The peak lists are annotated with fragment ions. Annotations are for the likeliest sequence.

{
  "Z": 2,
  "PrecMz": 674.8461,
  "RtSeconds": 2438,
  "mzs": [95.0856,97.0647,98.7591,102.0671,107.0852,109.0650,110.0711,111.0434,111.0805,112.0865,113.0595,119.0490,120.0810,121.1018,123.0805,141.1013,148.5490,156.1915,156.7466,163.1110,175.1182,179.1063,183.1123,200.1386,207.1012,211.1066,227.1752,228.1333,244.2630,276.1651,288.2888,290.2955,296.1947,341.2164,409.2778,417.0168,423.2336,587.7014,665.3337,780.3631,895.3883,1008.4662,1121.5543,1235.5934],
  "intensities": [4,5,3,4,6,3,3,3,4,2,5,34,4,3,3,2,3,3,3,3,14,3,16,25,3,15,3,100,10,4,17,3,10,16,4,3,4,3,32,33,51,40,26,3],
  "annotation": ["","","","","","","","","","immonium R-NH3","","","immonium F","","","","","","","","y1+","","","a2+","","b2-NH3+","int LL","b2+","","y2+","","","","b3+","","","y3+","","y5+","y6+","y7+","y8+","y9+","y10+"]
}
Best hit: INLLDDNQFTR (secure, 99%)
Modified residues: none | Calculated mass: 1347.6783 Da | Explained intensity: 69% | Bond coverage: 9 of 10 | Neutral mass: 1347.678 Da | Residues the ladder does not order: N7-Q8

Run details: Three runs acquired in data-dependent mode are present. Enzymatic digestion was performed using trypsin. Fragmentation method: HCD.